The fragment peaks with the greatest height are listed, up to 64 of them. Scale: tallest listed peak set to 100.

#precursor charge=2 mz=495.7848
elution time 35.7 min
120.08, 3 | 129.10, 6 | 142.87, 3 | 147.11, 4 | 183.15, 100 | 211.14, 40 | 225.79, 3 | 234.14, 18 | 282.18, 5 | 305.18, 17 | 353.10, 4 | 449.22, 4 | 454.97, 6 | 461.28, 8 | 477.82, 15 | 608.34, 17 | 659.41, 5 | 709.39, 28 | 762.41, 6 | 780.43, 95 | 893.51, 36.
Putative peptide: PLATFGVASK
Reliability: 0.99
Precursor error: +0.5 ppm | Explained intensity: 89% | Cleavages seen: 8 of 9 | Protein's organism: Homo sapiens | Observed mass: 989.555 Da
Peak identities: 183.15 (a2), 780.43 (y8), 211.14 (b2), 893.51 (y9), 709.39 (y7), 234.14 (y2), 608.34 (y6), 305.18 (y3), 461.28 (y5), 129.10 (y1-H2O), 282.18 (b3), 147.11 (y1), 120.08 (immonium F)

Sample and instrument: Taxon: Homo sapiens. For digestion, trypsin was used. Which fragmentation method? HCD.